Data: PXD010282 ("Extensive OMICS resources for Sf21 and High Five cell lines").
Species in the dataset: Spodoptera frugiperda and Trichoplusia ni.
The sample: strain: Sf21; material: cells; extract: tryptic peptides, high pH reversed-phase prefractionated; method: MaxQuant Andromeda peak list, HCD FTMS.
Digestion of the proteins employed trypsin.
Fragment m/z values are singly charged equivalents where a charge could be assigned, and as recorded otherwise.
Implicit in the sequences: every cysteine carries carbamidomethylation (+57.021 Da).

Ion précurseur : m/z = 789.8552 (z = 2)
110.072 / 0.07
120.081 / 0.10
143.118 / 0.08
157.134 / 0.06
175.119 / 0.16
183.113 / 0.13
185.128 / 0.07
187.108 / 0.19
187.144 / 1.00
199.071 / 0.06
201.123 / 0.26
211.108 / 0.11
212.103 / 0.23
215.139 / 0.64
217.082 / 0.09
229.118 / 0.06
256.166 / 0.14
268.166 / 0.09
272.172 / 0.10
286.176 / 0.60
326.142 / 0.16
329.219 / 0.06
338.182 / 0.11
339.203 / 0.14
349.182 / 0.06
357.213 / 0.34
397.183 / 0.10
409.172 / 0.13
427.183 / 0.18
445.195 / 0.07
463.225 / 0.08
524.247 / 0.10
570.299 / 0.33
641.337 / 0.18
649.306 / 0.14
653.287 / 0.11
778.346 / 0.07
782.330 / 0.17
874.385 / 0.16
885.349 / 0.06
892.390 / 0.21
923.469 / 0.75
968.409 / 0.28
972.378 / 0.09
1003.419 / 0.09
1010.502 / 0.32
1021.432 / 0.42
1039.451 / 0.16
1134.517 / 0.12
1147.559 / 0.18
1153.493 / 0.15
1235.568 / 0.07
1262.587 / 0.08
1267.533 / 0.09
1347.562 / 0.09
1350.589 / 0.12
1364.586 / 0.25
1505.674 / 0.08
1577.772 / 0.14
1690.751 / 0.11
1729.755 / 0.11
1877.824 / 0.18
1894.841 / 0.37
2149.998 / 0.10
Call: EVDTIENEWNSSR 99%
Modified residues: none
Share of listed intensity explained: 20%
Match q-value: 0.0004
Observed mass: 1577.696 Da
Peak annotations: 175.119 -> y1; 201.123 -> a2; 211.108 -> b2-H2O; 229.118 -> b2; 349.182 -> y3; 427.183 -> b4-H2O; 445.195 -> b4; 463.225 -> y4; 649.306 -> y5; 778.346 -> y6; 874.385 -> y7-H2O; 892.390 -> y7; 1003.419 -> y8-H2O; 1021.432 -> y8; 1134.517 -> y9; 1235.568 -> y10; 1350.589 -> y11